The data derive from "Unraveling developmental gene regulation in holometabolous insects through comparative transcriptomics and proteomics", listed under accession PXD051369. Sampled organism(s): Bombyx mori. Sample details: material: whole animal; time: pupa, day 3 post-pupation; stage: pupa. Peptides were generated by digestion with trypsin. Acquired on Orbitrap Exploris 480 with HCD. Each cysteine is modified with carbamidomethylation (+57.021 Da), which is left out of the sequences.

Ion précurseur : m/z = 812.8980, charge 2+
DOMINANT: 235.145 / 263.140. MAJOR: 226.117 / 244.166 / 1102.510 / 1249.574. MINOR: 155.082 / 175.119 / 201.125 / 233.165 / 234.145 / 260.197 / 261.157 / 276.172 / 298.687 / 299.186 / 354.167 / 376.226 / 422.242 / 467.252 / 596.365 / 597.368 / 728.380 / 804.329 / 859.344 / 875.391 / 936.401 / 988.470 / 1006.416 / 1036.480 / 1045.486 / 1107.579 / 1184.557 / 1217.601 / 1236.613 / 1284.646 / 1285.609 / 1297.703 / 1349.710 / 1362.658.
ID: VYLFGGLANESDDPK [99%]
Backbone bonds with an ion: 8 of 14
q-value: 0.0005
Protein: Host cell factor Kelch-repeats domain-containing protein (101746972, A0A8R1WHD7)
Order not fixed by the main ion series: V1-Y2, N9-D13, P14-K15
Interpreted peaks: [(235.145, "a2"), (244.166, "y2"), (263.140, "b2"), (376.226, "b3"), (804.329, "y7"), (875.391, "y8"), (988.470, "y9"), (1045.486, "y10"), (1102.510, "y11"), (1249.574, "y12"), (1362.658, "y13")]